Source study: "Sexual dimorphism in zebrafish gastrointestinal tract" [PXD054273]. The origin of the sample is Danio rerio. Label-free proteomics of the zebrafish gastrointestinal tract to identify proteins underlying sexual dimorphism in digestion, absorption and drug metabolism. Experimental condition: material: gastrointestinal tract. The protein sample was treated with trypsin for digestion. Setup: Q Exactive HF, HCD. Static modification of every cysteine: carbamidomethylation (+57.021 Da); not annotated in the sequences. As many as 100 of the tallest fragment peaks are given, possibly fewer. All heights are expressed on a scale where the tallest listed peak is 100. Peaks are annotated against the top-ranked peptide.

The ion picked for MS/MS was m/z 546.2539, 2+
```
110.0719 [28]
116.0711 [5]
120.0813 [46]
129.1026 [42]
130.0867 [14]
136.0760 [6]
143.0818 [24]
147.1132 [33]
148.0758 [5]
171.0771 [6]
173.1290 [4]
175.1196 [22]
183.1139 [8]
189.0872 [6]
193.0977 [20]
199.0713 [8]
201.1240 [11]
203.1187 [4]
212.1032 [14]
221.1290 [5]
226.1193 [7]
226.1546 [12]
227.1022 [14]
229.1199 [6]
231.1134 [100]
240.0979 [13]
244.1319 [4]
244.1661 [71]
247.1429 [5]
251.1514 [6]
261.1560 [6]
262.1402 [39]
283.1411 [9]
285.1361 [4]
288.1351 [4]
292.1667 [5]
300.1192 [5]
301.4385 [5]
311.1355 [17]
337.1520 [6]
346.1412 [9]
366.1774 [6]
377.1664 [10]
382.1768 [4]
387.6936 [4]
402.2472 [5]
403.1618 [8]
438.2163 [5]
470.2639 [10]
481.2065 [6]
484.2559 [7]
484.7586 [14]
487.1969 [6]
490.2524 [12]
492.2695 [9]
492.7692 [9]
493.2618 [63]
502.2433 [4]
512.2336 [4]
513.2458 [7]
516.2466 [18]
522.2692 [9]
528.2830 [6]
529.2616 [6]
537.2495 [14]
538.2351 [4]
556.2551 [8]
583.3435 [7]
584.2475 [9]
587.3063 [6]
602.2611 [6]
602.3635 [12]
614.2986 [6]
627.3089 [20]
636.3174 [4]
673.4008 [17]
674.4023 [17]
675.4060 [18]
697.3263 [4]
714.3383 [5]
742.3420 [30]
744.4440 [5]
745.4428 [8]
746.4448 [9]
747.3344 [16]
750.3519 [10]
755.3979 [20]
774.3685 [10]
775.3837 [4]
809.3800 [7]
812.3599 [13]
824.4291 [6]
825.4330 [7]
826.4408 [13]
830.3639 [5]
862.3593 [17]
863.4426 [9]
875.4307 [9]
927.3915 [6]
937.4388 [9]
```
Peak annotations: y1 at 147.11; y2 at 262.14; y3 at 377.17; y4 at 490.25; y5 at 627.31; y6 at 774.37; y6(2+) at 387.69; y7 at 875.43; y7(2+) at 438.22; b5 at 602.26; b7 at 830.36; y1-H2O at 129.10; y1-NH3 at 130.09; y2-H2O at 244.13; b2-H2O at 199.07; b3-H2O at 300.12; b5-H2O at 584.25; b6-H2O at 697.33; b7-H2O at 812.36; b8-H2O at 927.39; a2 at 189.09; p-H2O(2+) at 537.25; int. HID at 366.18; int. HIDD at 481.21; int. FHID at 513.25; immonium H at 110.07; immonium F at 120.08
Leading candidate: ESTFHIDDK
Confidence in the match: 0.99
Modifications: none
Elemental formula: C47H70N12O18
Theoretical neutral mass: 1090.4931 Da
Precursor mass error: +0.1 ppm
Explained intensity: 30%
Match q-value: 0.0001
Residues the ladder does not order: E1-S2